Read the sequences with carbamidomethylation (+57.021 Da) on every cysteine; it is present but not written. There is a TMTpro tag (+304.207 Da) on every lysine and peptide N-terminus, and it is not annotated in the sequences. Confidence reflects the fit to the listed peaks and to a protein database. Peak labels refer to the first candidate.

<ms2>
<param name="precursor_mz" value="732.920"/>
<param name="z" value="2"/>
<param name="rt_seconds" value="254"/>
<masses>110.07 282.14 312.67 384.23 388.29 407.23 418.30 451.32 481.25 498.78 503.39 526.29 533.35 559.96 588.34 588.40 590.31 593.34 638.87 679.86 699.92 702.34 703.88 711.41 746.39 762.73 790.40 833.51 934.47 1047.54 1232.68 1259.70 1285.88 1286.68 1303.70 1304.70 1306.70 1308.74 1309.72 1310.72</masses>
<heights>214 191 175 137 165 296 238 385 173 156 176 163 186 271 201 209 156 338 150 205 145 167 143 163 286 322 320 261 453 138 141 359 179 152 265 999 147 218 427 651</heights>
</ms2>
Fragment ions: 418.30 b1 | 503.39 a2 | 588.40 b3 | 702.34 y7-NH3 | 790.40 y8 | 833.51 b6 | 934.47 y10 | 1047.54 y11
Ranking: {"LLGSASPSSSVR": "90%"}
Modifications: only the fixed ones; Chemical formula: C56[13C]7H110N16[15N]2O21; Backbone bonds with an ion: 5 of 11; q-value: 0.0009; Observed mass: 1463.825 Da; Residues the ladder does not order: A5-S6, P7-R12

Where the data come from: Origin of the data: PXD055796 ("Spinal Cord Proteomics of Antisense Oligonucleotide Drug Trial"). Sample from Homo sapiens. Conditions of this sample: run type: fraction series; material: spinal cord tissue; extract: high-pH reversed-phase peptide fraction; fraction: 06. Proteins were digested with trypsin. Precursors were fragmented using HCD; instrument: Orbitrap Astral.